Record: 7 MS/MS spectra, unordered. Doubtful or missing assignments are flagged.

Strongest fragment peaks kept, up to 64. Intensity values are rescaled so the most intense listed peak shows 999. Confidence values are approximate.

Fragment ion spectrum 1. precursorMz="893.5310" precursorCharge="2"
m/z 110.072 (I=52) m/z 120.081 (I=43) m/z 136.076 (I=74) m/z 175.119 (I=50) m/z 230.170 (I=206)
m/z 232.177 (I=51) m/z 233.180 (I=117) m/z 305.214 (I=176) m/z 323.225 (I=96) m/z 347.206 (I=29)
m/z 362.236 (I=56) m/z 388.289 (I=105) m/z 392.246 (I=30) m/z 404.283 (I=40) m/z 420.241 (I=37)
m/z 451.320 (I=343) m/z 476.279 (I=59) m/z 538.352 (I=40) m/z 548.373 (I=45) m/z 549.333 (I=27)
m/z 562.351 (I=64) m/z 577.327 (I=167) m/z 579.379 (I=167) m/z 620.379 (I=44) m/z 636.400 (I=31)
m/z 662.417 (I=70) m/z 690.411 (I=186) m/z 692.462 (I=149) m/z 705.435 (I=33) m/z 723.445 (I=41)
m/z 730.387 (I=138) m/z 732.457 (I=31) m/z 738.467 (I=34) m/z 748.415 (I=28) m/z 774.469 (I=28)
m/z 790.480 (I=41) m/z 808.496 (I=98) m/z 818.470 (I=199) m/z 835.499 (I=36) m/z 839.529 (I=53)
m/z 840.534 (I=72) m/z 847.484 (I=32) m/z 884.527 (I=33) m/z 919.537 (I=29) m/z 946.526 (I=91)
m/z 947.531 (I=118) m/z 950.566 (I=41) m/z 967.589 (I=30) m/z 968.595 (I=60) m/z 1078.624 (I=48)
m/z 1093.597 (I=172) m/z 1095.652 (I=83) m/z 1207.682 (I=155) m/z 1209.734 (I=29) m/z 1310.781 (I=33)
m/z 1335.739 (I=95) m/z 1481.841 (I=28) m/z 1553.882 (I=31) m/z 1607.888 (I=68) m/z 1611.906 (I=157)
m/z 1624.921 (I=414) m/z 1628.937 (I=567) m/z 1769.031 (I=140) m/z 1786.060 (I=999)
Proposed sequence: [TMTpro]-GNTIQQFLQK[TMTpro] with an M+1 precursor (confidence 0.99)
Fragment ions:
120.081 → immonium F
305.214 → cleaved tag
362.236 → b1+
451.320 → y1+
476.279 → b2+
549.333 → a3+
562.351 → y2-NH3+
577.327 → b3+
579.379 → y2+
662.417 → a4+
690.411 → b4+
692.462 → y3+
790.480 → a5+
818.470 → b5+
839.529 → y4+
840.534 → y4+ isotope
946.526 → b6+
947.531 → b6+ isotope
950.566 → y5-NH3+
967.589 → y5+
968.595 → y5+ isotope
1078.624 → y6-NH3+
1093.597 → b7+
1095.652 → y6+

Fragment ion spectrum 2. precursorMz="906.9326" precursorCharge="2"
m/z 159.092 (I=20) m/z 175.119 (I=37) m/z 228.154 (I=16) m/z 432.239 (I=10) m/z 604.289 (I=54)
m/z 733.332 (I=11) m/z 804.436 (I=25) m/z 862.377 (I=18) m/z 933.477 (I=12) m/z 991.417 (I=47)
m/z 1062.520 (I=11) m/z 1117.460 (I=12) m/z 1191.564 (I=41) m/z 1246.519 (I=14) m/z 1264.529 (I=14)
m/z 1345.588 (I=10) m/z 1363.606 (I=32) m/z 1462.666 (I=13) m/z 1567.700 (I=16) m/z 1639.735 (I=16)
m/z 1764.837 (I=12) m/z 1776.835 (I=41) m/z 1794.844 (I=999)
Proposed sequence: unassigned

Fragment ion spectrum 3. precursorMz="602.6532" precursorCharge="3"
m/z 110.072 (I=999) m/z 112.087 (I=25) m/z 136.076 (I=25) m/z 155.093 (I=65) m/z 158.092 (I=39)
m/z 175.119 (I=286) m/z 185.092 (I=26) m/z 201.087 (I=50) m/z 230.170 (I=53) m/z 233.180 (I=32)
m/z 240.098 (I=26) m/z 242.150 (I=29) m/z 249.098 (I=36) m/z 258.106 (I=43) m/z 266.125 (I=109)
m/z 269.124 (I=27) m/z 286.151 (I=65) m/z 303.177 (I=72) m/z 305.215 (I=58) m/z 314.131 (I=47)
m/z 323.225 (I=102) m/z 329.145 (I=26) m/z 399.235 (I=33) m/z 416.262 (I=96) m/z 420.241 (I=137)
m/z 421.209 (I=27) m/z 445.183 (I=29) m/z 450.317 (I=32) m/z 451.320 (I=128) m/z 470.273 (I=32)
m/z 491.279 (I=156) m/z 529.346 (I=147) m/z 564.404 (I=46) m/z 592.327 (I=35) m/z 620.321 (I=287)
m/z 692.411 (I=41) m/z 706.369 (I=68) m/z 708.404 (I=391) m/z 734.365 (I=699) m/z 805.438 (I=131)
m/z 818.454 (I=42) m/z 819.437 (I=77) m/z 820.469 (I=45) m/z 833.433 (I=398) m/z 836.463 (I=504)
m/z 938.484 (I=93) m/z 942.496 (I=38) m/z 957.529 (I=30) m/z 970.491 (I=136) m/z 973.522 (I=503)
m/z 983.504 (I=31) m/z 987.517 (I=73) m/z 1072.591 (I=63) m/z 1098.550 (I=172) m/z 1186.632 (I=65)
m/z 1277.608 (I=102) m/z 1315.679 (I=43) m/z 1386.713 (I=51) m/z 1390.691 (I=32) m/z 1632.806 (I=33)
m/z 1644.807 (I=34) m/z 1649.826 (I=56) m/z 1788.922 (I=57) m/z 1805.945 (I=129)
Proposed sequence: no peptide assigned

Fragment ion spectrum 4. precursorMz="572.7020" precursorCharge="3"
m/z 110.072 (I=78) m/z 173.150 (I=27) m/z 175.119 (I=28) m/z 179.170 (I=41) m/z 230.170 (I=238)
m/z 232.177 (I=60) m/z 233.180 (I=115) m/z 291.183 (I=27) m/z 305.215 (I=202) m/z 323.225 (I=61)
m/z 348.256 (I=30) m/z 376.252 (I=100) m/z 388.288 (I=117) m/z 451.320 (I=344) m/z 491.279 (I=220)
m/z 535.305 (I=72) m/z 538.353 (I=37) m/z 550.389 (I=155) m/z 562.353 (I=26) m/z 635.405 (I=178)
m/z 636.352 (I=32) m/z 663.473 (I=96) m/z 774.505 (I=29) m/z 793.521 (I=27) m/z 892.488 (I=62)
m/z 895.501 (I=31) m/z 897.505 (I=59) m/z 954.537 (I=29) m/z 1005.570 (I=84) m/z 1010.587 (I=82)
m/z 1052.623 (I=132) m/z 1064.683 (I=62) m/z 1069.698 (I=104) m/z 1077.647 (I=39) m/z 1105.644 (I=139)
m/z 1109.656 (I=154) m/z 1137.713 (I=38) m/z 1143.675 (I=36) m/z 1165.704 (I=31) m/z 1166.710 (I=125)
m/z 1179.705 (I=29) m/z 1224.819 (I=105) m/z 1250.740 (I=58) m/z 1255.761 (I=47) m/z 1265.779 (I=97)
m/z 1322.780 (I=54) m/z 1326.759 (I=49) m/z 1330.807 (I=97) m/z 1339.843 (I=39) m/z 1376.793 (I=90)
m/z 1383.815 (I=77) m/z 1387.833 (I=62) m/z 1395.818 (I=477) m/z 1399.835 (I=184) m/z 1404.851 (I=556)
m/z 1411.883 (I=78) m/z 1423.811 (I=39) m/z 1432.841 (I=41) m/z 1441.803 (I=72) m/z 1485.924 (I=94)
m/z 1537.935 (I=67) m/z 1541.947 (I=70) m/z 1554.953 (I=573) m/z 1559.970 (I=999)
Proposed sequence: [TMTpro]-ADK[TMTpro]ELVK[TMTpro] with an M+1 precursor (confidence 0.98)
Fragment ions:
305.215 → cleaved tag
348.256 → a1+
376.252 → b1+
451.320 → y1+
491.279 → b2+
550.389 → y2+
663.473 → y3+
774.505 → y4-H2O+
1052.623 → b4+
1137.713 → a5+
1165.704 → b5+
1166.710 → b5+ isotope
1224.819 → y5+
1339.843 → y6+

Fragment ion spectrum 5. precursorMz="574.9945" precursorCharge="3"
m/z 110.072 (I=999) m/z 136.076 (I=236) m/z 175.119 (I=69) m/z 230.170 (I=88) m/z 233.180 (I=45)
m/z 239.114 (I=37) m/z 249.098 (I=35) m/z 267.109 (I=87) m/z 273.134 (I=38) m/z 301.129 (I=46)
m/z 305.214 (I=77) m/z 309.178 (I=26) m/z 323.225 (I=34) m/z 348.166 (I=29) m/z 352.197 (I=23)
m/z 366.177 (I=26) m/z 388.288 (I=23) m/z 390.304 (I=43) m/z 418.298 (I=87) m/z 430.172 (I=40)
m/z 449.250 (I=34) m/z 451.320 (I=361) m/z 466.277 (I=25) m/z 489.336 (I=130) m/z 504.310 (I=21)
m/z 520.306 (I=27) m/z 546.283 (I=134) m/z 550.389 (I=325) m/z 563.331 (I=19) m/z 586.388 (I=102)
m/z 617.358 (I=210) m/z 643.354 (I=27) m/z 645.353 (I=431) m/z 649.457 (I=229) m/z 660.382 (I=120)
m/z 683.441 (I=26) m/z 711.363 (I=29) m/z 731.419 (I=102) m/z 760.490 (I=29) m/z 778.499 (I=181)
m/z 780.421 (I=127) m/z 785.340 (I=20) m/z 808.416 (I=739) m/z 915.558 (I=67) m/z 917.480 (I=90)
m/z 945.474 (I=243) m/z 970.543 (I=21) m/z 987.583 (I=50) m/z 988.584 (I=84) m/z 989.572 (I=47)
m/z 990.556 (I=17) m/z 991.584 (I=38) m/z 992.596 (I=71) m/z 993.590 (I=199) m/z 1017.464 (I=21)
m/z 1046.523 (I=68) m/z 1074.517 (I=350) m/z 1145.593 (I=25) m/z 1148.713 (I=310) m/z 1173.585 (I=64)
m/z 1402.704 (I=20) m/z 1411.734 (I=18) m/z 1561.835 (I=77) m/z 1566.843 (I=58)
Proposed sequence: [TMTpro]-S[Dehydrated]DGVYHEVVK[TMTpro] (confidence 0.45); else [TMTpro]-SD[Dehydrated]GVYHEVVK[TMTpro] (confidence 0.45)
Too few site-determining ions to place the modification firmly.
Fragment ions, assuming the first:
110.072 → immonium H
136.076 → immonium Y
239.114 → internal-HE-CO
249.098 → internal-HE-H2O
267.109 → internal-HE
273.134 → internal-YH-CO
301.129 → internal-YH
305.214 → cleaved tag
348.166 → internal-HEV-H2O
366.177 → internal-HEV
430.172 → internal-YHE
451.320 → y1+
546.283 → b3+
550.389 → y2+
617.358 → a4+
645.353 → b4+
649.457 → y3+
760.490 → y4-H2O+
778.499 → y4+
780.421 → a5+
808.416 → b5+
915.558 → y5+
917.480 → a6+
945.474 → b6+
1046.523 → a7+
1074.517 → b7+
1145.593 → a8+
1173.585 → b8+

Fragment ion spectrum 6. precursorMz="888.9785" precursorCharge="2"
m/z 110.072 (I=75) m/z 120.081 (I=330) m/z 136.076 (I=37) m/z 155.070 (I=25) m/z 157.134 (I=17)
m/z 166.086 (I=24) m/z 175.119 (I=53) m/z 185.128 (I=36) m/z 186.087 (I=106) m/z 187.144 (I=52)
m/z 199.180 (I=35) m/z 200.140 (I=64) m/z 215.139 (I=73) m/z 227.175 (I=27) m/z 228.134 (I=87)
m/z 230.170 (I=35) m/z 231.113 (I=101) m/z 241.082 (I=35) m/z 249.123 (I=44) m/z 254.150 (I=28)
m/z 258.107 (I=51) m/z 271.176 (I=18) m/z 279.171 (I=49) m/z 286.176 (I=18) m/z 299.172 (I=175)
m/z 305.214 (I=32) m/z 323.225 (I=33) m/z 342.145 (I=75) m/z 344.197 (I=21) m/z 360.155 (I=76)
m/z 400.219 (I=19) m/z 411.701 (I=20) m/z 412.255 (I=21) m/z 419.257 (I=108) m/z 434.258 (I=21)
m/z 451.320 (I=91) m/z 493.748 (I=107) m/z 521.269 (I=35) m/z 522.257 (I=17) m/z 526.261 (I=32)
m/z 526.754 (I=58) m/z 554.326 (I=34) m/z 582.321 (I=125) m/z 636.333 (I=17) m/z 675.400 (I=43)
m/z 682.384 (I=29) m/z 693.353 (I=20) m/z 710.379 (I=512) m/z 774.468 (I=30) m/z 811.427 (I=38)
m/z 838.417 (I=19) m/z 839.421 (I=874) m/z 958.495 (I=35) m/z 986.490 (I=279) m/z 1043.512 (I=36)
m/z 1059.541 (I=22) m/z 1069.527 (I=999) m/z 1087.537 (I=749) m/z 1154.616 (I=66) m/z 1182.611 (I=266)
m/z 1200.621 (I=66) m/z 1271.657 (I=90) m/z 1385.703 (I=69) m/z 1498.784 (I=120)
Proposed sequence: [TMTpro]-NYQEFTLANIIF (confidence 0.99)
Fragment ions:
120.081 → immonium F
136.076 → immonium Y
157.134 → internal-LA-CO
166.086 → y1+
185.128 → internal-LA
186.087 → internal-AN
187.144 → internal-TL-CO
199.180 → internal-II-CO
200.140 → internal-NI-CO
215.139 → internal-TL
227.175 → internal-II
228.134 → internal-NI
231.113 → internal-FT-H2O
249.123 → internal-FT
258.107 → internal-QE
279.171 → y2+
286.176 → internal-TLA
299.172 → internal-LAN
305.214 → cleaved tag
400.219 → internal-TLAN
412.255 → internal-LANI
419.257 → b1+
554.326 → a2+
582.321 → b2+
682.384 → a3+
693.353 → b3-NH3+
710.379 → b3+
811.427 → a4+
839.421 → b4+
958.495 → a5+
986.490 → b5+
1059.541 → a6+
1069.527 → b6-H2O+
1087.537 → b6+
1182.611 → b7-H2O+
1200.621 → b7+
1271.657 → b8+
1385.703 → b9+
1498.784 → b10+

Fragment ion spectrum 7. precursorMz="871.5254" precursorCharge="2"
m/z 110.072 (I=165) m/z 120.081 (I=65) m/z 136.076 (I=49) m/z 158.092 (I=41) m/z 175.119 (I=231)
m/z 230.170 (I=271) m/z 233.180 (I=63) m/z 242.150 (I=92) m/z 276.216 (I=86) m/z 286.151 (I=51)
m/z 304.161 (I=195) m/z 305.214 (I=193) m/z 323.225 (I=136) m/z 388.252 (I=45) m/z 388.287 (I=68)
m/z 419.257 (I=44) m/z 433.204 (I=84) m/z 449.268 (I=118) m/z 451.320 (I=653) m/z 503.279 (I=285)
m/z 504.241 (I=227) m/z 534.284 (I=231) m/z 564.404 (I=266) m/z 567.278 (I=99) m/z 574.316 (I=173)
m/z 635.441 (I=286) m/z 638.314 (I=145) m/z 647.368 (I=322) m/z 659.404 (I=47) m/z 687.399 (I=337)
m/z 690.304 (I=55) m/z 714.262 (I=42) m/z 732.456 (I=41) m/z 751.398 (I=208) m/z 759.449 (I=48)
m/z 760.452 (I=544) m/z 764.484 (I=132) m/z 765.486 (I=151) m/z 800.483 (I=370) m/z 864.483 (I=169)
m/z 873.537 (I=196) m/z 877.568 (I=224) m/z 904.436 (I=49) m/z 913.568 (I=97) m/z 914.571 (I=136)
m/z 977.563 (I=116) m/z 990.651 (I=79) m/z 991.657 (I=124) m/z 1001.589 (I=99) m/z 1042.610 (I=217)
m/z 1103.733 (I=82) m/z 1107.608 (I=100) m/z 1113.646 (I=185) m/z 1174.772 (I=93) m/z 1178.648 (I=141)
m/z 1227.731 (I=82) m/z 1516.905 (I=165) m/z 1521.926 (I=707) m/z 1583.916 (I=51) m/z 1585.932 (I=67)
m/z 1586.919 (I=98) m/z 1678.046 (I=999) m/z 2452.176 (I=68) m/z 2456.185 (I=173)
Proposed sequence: [TMTpro]-M[Oxidation]DAILIEAIK[TMTpro] with an M+1 precursor (confidence 0.99)
Fragment ions:
305.214 → cleaved tag
451.320 → y1+
503.279 → b2-CH4SO+
564.404 → y2+
567.278 → b2+
574.316 → b3-CH4SO+
635.441 → y3+
638.314 → b3+
687.399 → b4-CH4SO+
751.398 → b4+
764.484 → y4+
765.486 → y4+ isotope
800.483 → b5-CH4SO+
864.483 → b5+
877.568 → y5+
913.568 → b6-CH4SO+
914.571 → b6-CH4SO+ isotope
977.563 → b6+
990.651 → y6+
991.657 → y6+ isotope
1042.610 → b7-CH4SO+
1103.733 → y7+
1113.646 → b8-CH4SO+
1174.772 → y8+

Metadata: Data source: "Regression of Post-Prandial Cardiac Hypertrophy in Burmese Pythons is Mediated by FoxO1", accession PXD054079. Organism: Python bivittatus. The proteins had been digested by trypsin. Recorded on Q Exactive HF-X. Fragments with a clear isotope pattern were recalculated as singly charged ions.